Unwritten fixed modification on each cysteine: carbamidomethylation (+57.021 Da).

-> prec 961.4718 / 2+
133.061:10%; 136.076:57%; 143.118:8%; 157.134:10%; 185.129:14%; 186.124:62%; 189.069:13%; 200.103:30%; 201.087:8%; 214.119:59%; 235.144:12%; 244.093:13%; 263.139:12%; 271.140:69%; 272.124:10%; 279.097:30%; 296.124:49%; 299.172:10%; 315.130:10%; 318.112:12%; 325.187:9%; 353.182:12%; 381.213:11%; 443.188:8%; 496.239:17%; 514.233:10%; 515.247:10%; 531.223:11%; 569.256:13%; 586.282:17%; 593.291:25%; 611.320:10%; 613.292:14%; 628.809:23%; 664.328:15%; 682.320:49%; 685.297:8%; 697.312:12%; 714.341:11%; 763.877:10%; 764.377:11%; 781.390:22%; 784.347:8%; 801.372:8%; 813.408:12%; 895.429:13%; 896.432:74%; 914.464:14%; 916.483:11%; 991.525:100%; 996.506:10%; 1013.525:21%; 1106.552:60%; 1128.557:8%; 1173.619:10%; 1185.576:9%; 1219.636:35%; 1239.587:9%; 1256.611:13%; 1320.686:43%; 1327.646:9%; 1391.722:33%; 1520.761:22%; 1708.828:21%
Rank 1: NVGMEATIDPIVWDYAK - 0.99
PTMs: none
Monoisotopic mass: 1920.9292 Da
Error: -0.1 ppm
Explained intensity: 55%
From protein: Sll1400 protein (sll1400, P72615)
Location: 29-45
Marked peaks: 136.08 is imm(Y) | 186.12 is a2 | 189.07 is internal GM | 201.09 is internal EA | 214.12 is b2 | 271.14 is b3 | 279.10 is internal DY | 318.11 is internal GME | 381.21 is y3 | 496.24 is y4 | 531.22 is b5 | 611.32 is internal PIVWD | 682.32 is y5 | 685.30 is b7-H2O | 781.39 is y6 | 991.53 is y8 | 1106.55 is y9 | 1219.64 is y10 | 1320.69 is y11 | 1391.72 is y12 | 1520.76 is y13 | 1708.83 is y15

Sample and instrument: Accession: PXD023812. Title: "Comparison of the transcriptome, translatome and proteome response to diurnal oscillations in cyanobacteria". Organism: Synechocystis sp. PCC 6803 substr. GT-I. Experimental condition: strain: PCC 6803 substrain GT-I; material: cells; medium: BG-11; setting: turbidostat photobioreactor, artificial day-night light regime, 7% CO2. Proteolysis was carried out with trypsin. Fragmentation: HCD; instrument: Q Exactive HF.